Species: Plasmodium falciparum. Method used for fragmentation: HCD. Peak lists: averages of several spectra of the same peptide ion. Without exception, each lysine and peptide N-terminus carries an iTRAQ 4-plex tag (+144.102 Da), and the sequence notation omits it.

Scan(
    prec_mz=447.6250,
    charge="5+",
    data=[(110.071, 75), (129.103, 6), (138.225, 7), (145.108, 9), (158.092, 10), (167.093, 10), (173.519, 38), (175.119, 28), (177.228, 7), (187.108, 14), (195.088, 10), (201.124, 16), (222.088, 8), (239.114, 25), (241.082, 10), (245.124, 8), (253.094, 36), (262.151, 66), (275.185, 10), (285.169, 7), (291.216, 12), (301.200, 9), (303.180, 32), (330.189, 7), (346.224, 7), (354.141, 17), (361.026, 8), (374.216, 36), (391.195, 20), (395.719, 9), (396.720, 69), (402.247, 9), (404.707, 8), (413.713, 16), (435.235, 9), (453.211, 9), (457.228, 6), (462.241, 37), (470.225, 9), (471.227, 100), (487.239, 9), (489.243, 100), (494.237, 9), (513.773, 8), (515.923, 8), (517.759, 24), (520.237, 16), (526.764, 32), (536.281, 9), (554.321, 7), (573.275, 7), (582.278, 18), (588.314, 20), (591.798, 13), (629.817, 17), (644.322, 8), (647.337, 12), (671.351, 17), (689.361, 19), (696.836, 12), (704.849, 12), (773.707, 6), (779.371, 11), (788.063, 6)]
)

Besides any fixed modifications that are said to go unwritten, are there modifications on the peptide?
Negative.

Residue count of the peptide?
Length: 17 residues.

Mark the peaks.
y1 (175.119), y2 (262.151), y3 (391.195), y4 (520.237), y5++ (396.720), y6++ (462.241), y7++ (526.764), y9++ (647.337), y10++ (704.849), y11+++ (515.923), b2 (303.180), b3 (374.216), b4 (489.243), b5 (588.314), b6 (689.361), b7++ (413.713), b8++ (471.227), b10++ (591.798), y1-NH3 (158.092), y2-NH3 (245.124), y7-H2O++ (517.759), y8-NH3++ (582.278), b2-H2O (285.169), b6-H2O (671.351), b7-H2O++ (404.707), a2 (275.185), a3 (346.224), int VT (201.124), int TH (239.114), int HD (253.094), int THD (354.141), int KE (402.247), int DVTH (453.211), int HDLQ (494.237), imm H (110.071), cleaved tag (145.108)

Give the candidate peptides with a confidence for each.
GTADVTHDLQEMKEESR (prob. 99%)

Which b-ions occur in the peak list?
b2, b3, b4, b5, b6, b7, b8 and b10.